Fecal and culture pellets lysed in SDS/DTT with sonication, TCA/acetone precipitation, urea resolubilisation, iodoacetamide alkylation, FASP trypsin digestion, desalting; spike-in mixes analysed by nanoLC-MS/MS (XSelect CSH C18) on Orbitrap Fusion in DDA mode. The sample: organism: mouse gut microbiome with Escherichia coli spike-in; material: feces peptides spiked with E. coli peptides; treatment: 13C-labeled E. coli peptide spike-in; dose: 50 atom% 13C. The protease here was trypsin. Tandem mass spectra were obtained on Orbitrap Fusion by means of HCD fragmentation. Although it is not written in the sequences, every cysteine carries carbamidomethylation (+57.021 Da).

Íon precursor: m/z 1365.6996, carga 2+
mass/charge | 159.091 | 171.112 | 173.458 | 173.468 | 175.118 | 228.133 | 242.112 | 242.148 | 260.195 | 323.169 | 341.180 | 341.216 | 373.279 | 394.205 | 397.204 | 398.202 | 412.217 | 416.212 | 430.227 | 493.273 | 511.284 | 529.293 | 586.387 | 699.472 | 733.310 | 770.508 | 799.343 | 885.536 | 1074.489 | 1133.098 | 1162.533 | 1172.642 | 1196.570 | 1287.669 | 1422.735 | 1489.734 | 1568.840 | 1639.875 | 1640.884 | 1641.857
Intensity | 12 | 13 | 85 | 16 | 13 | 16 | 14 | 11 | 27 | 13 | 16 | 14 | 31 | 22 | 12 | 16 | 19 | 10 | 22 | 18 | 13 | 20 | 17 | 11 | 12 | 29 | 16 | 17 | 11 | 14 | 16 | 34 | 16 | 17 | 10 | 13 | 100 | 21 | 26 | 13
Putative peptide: GLSTAVGDEGGFAPALDGTEDALNVIIK, 0.90
Elemental formula: C119H192N30O43; Calculated mass: 2729.3760 Da; Error: +3.2 ppm; Explained intensity: 58%; Bond coverage: 13 of 27; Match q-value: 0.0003; Observed mass: 2729.385 Da; Stretches of unproven order: G1-L2, S3-A5, G7-F12, P14-L16, G18-E20, N24-V25, I27-K28
Explained peaks: {"171.112": "b2", "228.133": "internal LN", "260.195": "y2", "341.180": "b4-18", "373.279": "y3", "397.204": "internal PALD", "412.217": "b5-18", "430.227": "b5", "511.284": "b6-18", "529.293": "b6", "586.387": "y5", "699.472": "y6", "770.508": "y7", "885.536": "y8", "1162.533": "b13", "1172.642": "y11", "1287.669": "y12", "1568.840": "y15", "1639.875": "y16", "1640.884": "y16 isotope"}